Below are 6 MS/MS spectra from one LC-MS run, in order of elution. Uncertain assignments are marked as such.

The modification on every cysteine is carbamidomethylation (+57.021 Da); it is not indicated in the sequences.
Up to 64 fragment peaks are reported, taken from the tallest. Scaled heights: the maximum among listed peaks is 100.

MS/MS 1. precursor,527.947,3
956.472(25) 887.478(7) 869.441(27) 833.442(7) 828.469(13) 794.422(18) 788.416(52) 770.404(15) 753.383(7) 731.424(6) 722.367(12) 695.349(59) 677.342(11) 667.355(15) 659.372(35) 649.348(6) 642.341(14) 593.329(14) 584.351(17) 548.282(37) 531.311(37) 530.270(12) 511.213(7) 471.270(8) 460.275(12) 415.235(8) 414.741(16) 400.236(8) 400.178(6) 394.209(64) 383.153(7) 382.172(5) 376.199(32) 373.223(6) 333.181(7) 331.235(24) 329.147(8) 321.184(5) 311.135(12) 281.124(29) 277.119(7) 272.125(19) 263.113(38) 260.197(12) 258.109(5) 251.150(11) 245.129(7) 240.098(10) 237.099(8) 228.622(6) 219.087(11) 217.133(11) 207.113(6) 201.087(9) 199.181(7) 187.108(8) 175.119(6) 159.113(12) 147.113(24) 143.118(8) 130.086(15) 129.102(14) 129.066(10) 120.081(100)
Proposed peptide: [+42.0106]-THLPGFVEQAEALK (0.90)
Peak labels:
956.472(25)(n/a) 887.478(7)(y8) 869.441(27)(n/a) 833.442(7)(n/a) 828.469(13)(n/a) 794.422(18)(b7) 788.416(52)(y7) 770.404(15)(y7-18) 753.383(7)(n/a) 731.424(6)(n/a) 722.367(12)(n/a) 695.349(59)(b6) 677.342(11)(b6-18) 667.355(15)(a6) 659.372(35)(y6) 649.348(6)(n/a) 642.341(14)(y6-17) 593.329(14)(n/a) 584.351(17)(n/a) 548.282(37)(b5) 531.311(37)(y5) 530.270(12)(b5-18) 511.213(7)(n/a) 471.270(8)(n/a) 460.275(12)(y4) 415.235(8)(int. LPGF) 414.741(16)(n/a) 400.236(8)(n/a) 400.178(6)(n/a) 394.209(64)(b3) 383.153(7)(n/a) 382.172(5)(n/a) 376.199(32)(b3-18) 373.223(6)(n/a) 333.181(7)(n/a) 331.235(24)(y3) 329.147(8)(int. EQA) 321.184(5)(y6-18(2+)) 311.135(12)(int. EQA-18) 281.124(29)(b2) 277.119(7)(n/a) 272.125(19)(int. AEA) 263.113(38)(b2-18) 260.197(12)(y2) 258.109(5)(int. EQ) 251.150(11)(int. HL) 245.129(7)(n/a) 240.098(10)(int. EQ-18) 237.099(8)(n/a) 228.622(6)(n/a) 219.087(11)(n/a) 217.133(11)(n/a) 207.113(6)(n/a) 201.087(9)(int. AE) 199.181(7)(n/a) 187.108(8)(n/a) 175.119(6)(n/a) 159.113(12)(n/a) 147.113(24)(y1) 143.118(8)(n/a) 130.086(15)(y1-17) 129.102(14)(y1-18) 129.066(10)(n/a) 120.081(100)(imm(F))

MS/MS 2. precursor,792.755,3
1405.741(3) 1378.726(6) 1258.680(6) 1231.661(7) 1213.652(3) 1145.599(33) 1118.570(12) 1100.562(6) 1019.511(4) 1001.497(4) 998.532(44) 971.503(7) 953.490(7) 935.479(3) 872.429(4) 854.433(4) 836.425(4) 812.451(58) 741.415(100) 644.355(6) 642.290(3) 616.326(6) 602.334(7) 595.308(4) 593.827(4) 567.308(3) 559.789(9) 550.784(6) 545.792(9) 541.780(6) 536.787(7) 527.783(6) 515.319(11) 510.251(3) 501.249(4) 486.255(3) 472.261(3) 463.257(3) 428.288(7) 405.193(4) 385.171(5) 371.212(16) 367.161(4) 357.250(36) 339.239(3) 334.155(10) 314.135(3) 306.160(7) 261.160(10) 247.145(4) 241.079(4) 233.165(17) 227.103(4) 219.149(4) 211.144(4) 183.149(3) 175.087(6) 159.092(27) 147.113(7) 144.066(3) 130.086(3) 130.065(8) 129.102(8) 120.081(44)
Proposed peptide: [+42.0106]-ESKKEDLVFIFWAPESAPLK (0.45); ESKK[+42.0106]EDLVFIFWAPESAPLK (0.05)
Peak labels, taking the likeliest candidate:
1405.741(3)(y12) 1378.726(6)(b11) 1258.680(6)(y11) 1231.661(7)(b10) 1213.652(3)(b10-18) 1145.599(33)(y10) 1118.570(12)(b9) 1100.562(6)(b9-18) 1019.511(4)(n/a) 1001.497(4)(b17-18(2+)) 998.532(44)(y9) 971.503(7)(b8) 953.490(7)(b8-18) 935.479(3)(n/a) 872.429(4)(b7) 854.433(4)(b7-18) 836.425(4)(n/a) 812.451(58)(y8) 741.415(100)(y7) 644.355(6)(y6) 642.290(3)(n/a) 616.326(6)(b10(2+)) 602.334(7)(n/a) 595.308(4)(int. PESAPL) 593.827(4)(n/a) 567.308(3)(n/a) 559.789(9)(b9(2+)) 550.784(6)(b9-18(2+)) 545.792(9)(n/a) 541.780(6)(n/a) 536.787(7)(n/a) 527.783(6)(n/a) 515.319(11)(y5) 510.251(3)(n/a) 501.249(4)(n/a) 486.255(3)(b8(2+)) 472.261(3)(n/a) 463.257(3)(n/a) 428.288(7)(y4) 405.193(4)(int. FWA) 385.171(5)(int. APES) 371.212(16)(y7(2+)) 367.161(4)(n/a) 357.250(36)(y3) 339.239(3)(y3-18) 334.155(10)(int. FW) 314.135(3)(int. PES) 306.160(7)(int. FW-28) 261.160(10)(int. FI) 247.145(4)(int. VF) 241.079(4)(b2-18) 233.165(17)(int. FI-28) 227.103(4)(int. PE) 219.149(4)(int. VF-28) 211.144(4)(int. PL) 183.149(3)(int. PL-28) 175.087(6)(n/a) 159.092(27)(imm(W)) 147.113(7)(y1) 144.066(3)(a1) 130.086(3)(y1-17) 130.065(8)(n/a) 129.102(8)(y1-18) 120.081(44)(imm(F))

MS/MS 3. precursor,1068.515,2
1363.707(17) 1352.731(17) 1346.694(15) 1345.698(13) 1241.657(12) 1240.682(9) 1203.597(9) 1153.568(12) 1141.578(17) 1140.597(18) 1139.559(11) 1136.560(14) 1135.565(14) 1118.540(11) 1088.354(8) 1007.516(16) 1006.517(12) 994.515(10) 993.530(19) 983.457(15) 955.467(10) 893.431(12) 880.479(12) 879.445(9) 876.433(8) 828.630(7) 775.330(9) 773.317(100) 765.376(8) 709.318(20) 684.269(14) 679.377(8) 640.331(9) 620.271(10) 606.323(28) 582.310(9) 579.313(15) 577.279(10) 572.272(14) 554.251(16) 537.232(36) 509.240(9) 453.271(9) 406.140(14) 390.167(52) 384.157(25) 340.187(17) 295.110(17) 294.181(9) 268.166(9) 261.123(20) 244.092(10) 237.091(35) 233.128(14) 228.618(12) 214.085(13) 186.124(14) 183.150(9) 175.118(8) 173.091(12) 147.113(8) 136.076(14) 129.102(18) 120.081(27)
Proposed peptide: [+42.0106]-TNGKEPELLEPIPYEFM[+15.9949]A (0.25); TNGK[+42.0106]EPELLEPIPYEFM[+15.9949]A (0.05)
Peak labels, taking the likeliest candidate:
1363.707(17)(b12) 1352.731(17)(n/a) 1346.694(15)(b12-17) 1345.698(13)(b12-18) 1241.657(12)(n/a) 1240.682(9)(n/a) 1203.597(9)(n/a) 1153.568(12)(b10) 1141.578(17)(n/a) 1140.597(18)(n/a) 1139.559(11)(n/a) 1136.560(14)(b10-17) 1135.565(14)(b10-18) 1118.540(11)(n/a) 1088.354(8)(n/a) 1007.516(16)(b9-17) 1006.517(12)(b9-18) 994.515(10)(n/a) 993.530(19)(n/a) 983.457(15)(y8) 955.467(10)(n/a) 893.431(12)(b8-18) 880.479(12)(n/a) 879.445(9)(n/a) 876.433(8)(n/a) 828.630(7)(n/a) 775.330(9)(n/a) 773.317(100)(y6) 765.376(8)(n/a) 709.318(20)(y6-64) 684.269(14)(int. PYEFM[+15.9949]) 679.377(8)(n/a) 640.331(9)(n/a) 620.271(10)(n/a) 606.323(28)(n/a) 582.310(9)(int. PELLE) 579.313(15)(n/a) 577.279(10)(b10(2+)) 572.272(14)(b5) 554.251(16)(b5-18) 537.232(36)(int. PYEF) 509.240(9)(n/a) 453.271(9)(int. PELL) 406.140(14)(n/a) 390.167(52)(int. PYE) 384.157(25)(y3) 340.187(17)(int. PEL) 295.110(17)(n/a) 294.181(9)(n/a) 268.166(9)(n/a) 261.123(20)(n/a) 244.092(10)(n/a) 237.091(35)(y2) 233.128(14)(n/a) 228.618(12)(n/a) 214.085(13)(n/a) 186.124(14)(n/a) 183.150(9)(n/a) 175.118(8)(n/a) 173.091(12)(y2-64) 147.113(8)(n/a) 136.076(14)(imm(Y)) 129.102(18)(n/a) 120.081(27)(imm(F))

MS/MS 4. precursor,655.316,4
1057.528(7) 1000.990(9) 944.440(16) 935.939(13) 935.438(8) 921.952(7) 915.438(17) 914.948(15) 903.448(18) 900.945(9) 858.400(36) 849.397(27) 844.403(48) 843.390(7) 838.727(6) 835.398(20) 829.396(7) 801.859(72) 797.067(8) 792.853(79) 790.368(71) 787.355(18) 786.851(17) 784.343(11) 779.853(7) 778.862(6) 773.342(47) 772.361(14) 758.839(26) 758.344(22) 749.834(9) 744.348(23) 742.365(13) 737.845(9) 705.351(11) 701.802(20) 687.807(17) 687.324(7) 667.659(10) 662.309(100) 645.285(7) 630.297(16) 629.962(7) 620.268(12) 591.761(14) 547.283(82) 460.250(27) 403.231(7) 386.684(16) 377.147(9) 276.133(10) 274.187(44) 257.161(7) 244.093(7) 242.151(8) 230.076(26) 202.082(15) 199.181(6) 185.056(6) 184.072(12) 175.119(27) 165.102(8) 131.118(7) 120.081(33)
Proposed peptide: NDFQLIGIQDGYLSLLQDSGEVR + a calcium ion in place of two protons (+37.947 Da) (site open) (0.90)
Peak labels:
1057.528(7)(y19(2+)) 1000.990(9)(y18(2+)) 944.440(16)(y17(2+)) 935.939(13)(y17-18(2+) iso1) 935.438(8)(y17-18(2+)) 921.952(7)(n/a) 915.438(17)(n/a) 914.948(15)(n/a) 903.448(18)(y8) 900.945(9)(n/a) 858.400(36)(n/a) 849.397(27)(n/a) 844.403(48)(n/a) 843.390(7)(n/a) 838.727(6)(n/a) 835.398(20)(n/a) 829.396(7)(n/a) 801.859(72)(n/a) 797.067(8)(n/a) 792.853(79)(n/a) 790.368(71)(y7) 787.355(18)(y14-17(2+) iso1) 786.851(17)(y14-17(2+)) 784.343(11)(n/a) 779.853(7)(n/a) 778.862(6)(n/a) 773.342(47)(y7-17) 772.361(14)(y7-18) 758.839(26)(n/a) 758.344(22)(n/a) 749.834(9)(n/a) 744.348(23)(n/a) 742.365(13)(n/a) 737.845(9)(n/a) 705.351(11)(n/a) 701.802(20)(n/a) 687.807(17)(n/a) 687.324(7)(n/a) 667.659(10)(n/a) 662.309(100)(y6) 645.285(7)(y6-17) 630.297(16)(n/a) 629.962(7)(n/a) 620.268(12)(n/a) 591.761(14)(n/a) 547.283(82)(y5) 460.250(27)(y4) 403.231(7)(y3) 386.684(16)(y7-18(2+)) 377.147(9)(b3) 276.133(10)(int. FQ) 274.187(44)(y2) 257.161(7)(y2-17) 244.093(7)(int. QD) 242.151(8)(int. QL) 230.076(26)(b2) 202.082(15)(a2) 199.181(6)(n/a) 185.056(6)(n/a) 184.072(12)(n/a) 175.119(27)(y1) 165.102(8)(n/a) 131.118(7)(n/a) 120.081(33)(imm(F))

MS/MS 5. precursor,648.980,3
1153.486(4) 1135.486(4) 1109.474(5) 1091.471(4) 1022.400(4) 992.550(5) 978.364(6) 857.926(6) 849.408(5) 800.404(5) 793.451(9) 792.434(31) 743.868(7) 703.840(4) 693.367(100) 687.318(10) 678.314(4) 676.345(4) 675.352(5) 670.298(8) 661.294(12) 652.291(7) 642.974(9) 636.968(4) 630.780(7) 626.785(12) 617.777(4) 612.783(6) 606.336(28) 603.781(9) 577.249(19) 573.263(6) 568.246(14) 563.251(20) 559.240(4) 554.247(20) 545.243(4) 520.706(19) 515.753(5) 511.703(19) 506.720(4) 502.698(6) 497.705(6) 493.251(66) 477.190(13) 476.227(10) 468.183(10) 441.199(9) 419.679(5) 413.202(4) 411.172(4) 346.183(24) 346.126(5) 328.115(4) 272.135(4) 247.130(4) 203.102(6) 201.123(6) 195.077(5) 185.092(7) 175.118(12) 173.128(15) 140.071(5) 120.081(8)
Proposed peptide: ETDLLLDDSLVSIFGNR with a calcium ion in place of two protons (+37.947 Da) (unlocalised) (0.90)
Peak labels:
1153.486(4)(b10) 1135.486(4)(b10-18) 1109.474(5)(n/a) 1091.471(4)(n/a) 1022.400(4)(b9-18) 992.550(5)(y9) 978.364(6)(n/a) 857.926(6)(y15(2+)) 849.408(5)(y15-17(2+)) 800.404(5)(b7) 793.451(9)(n/a) 792.434(31)(y7) 743.868(7)(y13(2+)) 703.840(4)(n/a) 693.367(100)(y6) 687.318(10)(y12(2+)) 678.314(4)(y12-18(2+)) 676.345(4)(y6-17) 675.352(5)(y6-18) 670.298(8)(n/a) 661.294(12)(n/a) 652.291(7)(n/a) 642.974(9)(precursor-18(3+)) 636.968(4)(n/a) 630.780(7)(y11(2+)) 626.785(12)(n/a) 617.777(4)(n/a) 612.783(6)(n/a) 606.336(28)(y5) 603.781(9)(n/a) 577.249(19)(n/a) 573.263(6)(y10(2+)) 568.246(14)(n/a) 563.251(20)(n/a) 559.240(4)(n/a) 554.247(20)(n/a) 545.243(4)(n/a) 520.706(19)(n/a) 515.753(5)(n/a) 511.703(19)(n/a) 506.720(4)(n/a) 502.698(6)(n/a) 497.705(6)(n/a) 493.251(66)(y4) 477.190(13)(n/a) 476.227(10)(y4-17) 468.183(10)(n/a) 441.199(9)(b4-18) 419.679(5)(n/a) 413.202(4)(n/a) 411.172(4)(n/a) 346.183(24)(y3) 346.126(5)(b3) 328.115(4)(b3-18) 272.135(4)(y2-17) 247.130(4)(y4(2+)) 203.102(6)(a2) 201.123(6)(int. SL) 195.077(5)(n/a) 185.092(7)(n/a) 175.118(12)(y1) 173.128(15)(int. SL-28) 140.071(5)(n/a) 120.081(8)(imm(F))

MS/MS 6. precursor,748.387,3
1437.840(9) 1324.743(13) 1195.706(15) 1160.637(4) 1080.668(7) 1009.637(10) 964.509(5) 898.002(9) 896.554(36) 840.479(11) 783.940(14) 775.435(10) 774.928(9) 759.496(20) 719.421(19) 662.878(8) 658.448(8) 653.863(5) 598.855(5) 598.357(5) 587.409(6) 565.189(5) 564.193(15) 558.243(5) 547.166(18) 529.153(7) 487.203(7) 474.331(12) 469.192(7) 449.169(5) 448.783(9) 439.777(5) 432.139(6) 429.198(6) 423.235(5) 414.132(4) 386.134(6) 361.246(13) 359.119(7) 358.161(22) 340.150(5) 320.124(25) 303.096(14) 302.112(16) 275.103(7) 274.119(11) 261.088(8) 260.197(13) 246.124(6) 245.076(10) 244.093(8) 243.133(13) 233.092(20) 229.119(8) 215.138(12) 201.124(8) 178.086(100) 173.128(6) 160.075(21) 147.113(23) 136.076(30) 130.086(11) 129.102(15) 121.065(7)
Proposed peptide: [+42.0106]-YNEDLELEDAIHTAILTLK (0.65)
Peak labels:
1437.840(9)(y13) 1324.743(13)(y12) 1195.706(15)(y11) 1160.637(4)(n/a) 1080.668(7)(y10) 1009.637(10)(y9) 964.509(5)(n/a) 898.002(9)(y16(2+)) 896.554(36)(y8) 840.479(11)(y15(2+)) 783.940(14)(y14(2+)) 775.435(10)(y14-17(2+)) 774.928(9)(y14-18(2+)) 759.496(20)(y7) 719.421(19)(y13(2+)) 662.878(8)(y12(2+)) 658.448(8)(y6) 653.863(5)(y12-18(2+)) 598.855(5)(y11(2+) iso1) 598.357(5)(y11(2+)) 587.409(6)(y5) 565.189(5)(n/a) 564.193(15)(b4) 558.243(5)(n/a) 547.166(18)(b4-17) 529.153(7)(n/a) 487.203(7)(int. EDLE) 474.331(12)(y4) 469.192(7)(n/a) 449.169(5)(b3) 448.783(9)(y8(2+)) 439.777(5)(y8-18(2+)) 432.139(6)(b3-17) 429.198(6)(int. LEDA) 423.235(5)(int. AIHT) 414.132(4)(n/a) 386.134(6)(n/a) 361.246(13)(y3) 359.119(7)(int. NED) 358.161(22)(int. EDL) 340.150(5)(int. EDL-18) 320.124(25)(b2) 303.096(14)(b2-17) 302.112(16)(b2-18) 275.103(7)(n/a) 274.119(11)(n/a) 261.088(8)(n/a) 260.197(13)(y2) 246.124(6)(n/a) 245.076(10)(int. ED) 244.093(8)(int. NE) 243.133(13)(int. LE) 233.092(20)(n/a) 229.119(8)(int. DL) 215.138(12)(int. LT) 201.124(8)(int. DL-28) 178.086(100)(a1) 173.128(6)(n/a) 160.075(21)(n/a) 147.113(23)(y1) 136.076(30)(imm(Y)) 130.086(11)(y1-17) 129.102(15)(y1-18) 121.065(7)(n/a)

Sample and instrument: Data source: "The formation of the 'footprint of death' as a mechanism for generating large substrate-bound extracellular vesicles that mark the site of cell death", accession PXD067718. Source organism: Homo sapiens. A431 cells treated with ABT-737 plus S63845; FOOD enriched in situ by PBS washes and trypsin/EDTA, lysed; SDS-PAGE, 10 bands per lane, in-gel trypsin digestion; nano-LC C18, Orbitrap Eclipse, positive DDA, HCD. Recorded for this sample: strain: A431; treatment: BH3-mimetic cocktail (ABT-737 plus S63845); dose: 2.5 µM ABT-737, 0.5 µM S63845. The digesting enzyme was trypsin. Peptides were fragmented with HCD and the spectra were recorded on Orbitrap Eclipse.